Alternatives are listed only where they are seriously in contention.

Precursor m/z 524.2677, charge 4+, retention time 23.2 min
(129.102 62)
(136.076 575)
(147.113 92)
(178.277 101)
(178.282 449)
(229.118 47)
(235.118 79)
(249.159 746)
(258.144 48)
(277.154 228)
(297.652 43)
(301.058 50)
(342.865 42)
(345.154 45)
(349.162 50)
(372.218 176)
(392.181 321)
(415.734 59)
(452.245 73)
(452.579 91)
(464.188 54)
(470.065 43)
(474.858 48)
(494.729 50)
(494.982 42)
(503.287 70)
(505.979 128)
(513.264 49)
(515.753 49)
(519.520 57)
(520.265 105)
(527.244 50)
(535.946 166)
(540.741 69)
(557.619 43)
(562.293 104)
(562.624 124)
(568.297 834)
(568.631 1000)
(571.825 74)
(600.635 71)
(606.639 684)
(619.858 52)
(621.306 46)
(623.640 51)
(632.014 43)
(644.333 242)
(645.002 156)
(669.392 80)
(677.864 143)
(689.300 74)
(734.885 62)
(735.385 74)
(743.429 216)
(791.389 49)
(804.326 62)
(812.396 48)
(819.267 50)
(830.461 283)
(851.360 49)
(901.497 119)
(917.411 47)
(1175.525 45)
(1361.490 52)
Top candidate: YIDPHNPDQLASPEKLEK
Reliability: near certain, 99%
PTMs: none; Elemental formula: C93H144N24O31; Share of listed intensity explained: 72%; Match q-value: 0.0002; Protein match: Leucine--tRNA ligase (leuS, P36430); Residues: 503-520; Taxon: Bacillus subtilis; Measured neutral mass: 2093.042 Da; Residues the ladder does not order: P7-D8, P13-E17
Ions assigned:
147.113	y1
743.429	y6
372.218	y6^2+
830.461	y7
415.734	y7^2+
901.497	y8
571.825	y10^2+
677.864	y12^2+
452.245	y12^3+
734.885	y13^2+
535.946	y14^3+
568.297	y15^3+
606.639	y16^3+
644.333	y17^3+
277.154	b2
392.181	b3
540.741	b9^2+
129.102	y1-H2O
258.144	y2-H2O
249.159	a2
229.118	int(ID)
235.118	int(PH)
349.162	int(PHN)
464.188	int(DPHN)
689.300	int(PHNPDQ)
136.076	imm Y
452.579	y12^3+ 13C
568.631	y15^3+ 13C
735.385	y13^2+ 13C

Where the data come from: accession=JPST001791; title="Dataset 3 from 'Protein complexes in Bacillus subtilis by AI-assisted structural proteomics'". The sample was obtained from Bacillus subtilis subsp. subtilis str. 168. Enzymatic digestion was performed using trypsin. Analysis was carried out on Orbitrap Fusion Lumos.